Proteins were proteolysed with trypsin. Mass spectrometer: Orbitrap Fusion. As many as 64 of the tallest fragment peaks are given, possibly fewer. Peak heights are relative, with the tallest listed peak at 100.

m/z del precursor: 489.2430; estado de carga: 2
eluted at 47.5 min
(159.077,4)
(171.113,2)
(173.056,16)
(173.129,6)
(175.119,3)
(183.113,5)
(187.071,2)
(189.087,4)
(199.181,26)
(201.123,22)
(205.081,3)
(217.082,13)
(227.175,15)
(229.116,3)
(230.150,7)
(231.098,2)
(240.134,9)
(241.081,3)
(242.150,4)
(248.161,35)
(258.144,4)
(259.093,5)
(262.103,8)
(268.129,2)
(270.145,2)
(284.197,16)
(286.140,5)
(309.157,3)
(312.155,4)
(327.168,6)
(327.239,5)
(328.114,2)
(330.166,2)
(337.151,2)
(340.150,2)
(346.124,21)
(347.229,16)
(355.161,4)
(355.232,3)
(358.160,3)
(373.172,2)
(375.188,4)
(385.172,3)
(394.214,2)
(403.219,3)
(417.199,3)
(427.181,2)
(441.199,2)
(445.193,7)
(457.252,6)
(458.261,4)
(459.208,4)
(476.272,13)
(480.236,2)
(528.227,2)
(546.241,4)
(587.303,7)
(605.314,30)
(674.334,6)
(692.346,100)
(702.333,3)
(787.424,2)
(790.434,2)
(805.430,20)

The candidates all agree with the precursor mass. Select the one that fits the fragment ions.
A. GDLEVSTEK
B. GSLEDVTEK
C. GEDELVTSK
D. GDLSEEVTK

Answer: D, GDLSEEVTK.

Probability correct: 99%
Labelled peaks: 173.06 -> b2 | 173.13 -> internal LS-28 | 183.11 -> internal LS-18 | 189.09 -> internal SE-28 | 201.12 -> internal LS | 217.08 -> internal SE | 229.12 -> internal DL | 230.15 -> y2-18 | 231.10 -> internal EE-28 | 241.08 -> internal EE-18 | 248.16 -> y2 | 258.14 -> a3 | 259.09 -> internal EE | 268.13 -> b3-18 | 286.14 -> b3 | 312.16 -> internal LSE-18 | 328.11 -> internal SEE-18 | 330.17 -> internal LSE | 340.15 -> internal EEV-18 | 346.12 -> internal SEE | 347.23 -> y3 | 355.16 -> b4-18 | 358.16 -> internal EEV | 373.17 -> b4 | 394.21 -> y7-18(2+) | 403.22 -> y7(2+) | 445.19 -> internal DLSE | 458.26 -> y4-18 | 459.21 -> internal LSEE | 476.27 -> y4 | 480.24 -> parent-18(2+) | 587.30 -> y5-18 | 605.31 -> y5 | 674.33 -> y6-18 | 692.35 -> y6 | 787.42 -> y7-18 | 805.43 -> y7